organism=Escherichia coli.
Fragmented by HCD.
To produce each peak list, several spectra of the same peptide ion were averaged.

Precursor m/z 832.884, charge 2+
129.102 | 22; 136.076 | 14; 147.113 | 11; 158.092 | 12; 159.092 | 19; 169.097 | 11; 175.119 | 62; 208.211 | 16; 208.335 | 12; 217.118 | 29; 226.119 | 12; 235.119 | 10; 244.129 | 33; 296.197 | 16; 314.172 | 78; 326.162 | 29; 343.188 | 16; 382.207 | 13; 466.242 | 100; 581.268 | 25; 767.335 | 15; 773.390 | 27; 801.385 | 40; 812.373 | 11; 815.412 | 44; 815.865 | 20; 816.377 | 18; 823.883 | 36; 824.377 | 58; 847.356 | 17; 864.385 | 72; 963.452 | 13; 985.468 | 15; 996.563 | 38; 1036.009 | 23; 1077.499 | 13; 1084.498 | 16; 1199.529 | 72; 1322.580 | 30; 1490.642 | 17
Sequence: WRNMNVPGEDQYR
Certainty: 0.99
Calculated monoisotopic mass: 1663.7525 Da
Matched intensity: 62%
Species: Escherichia coli
Peak assignments: 175.119 y(1)+, 466.242 y(3)+, 581.268 y(4)+, 767.335 y(6)+, 864.385 y(7)+, 963.452 y(8)+, 1077.499 y(9)+, 1322.580 y(11)+, 343.188 b(2)+, 801.385 b(6)+, 1084.498 b(9)+, 1199.529 b(10)+, 1490.642 b(12)+, 158.092 y(1)-NH3+, 847.356 y(7)-NH3+, 326.162 b(2)-NH3+, 773.390 a(6)+, 823.883 p-H2O++, 824.377 p-NH3++, 136.076 Y immonium, 159.092 W immonium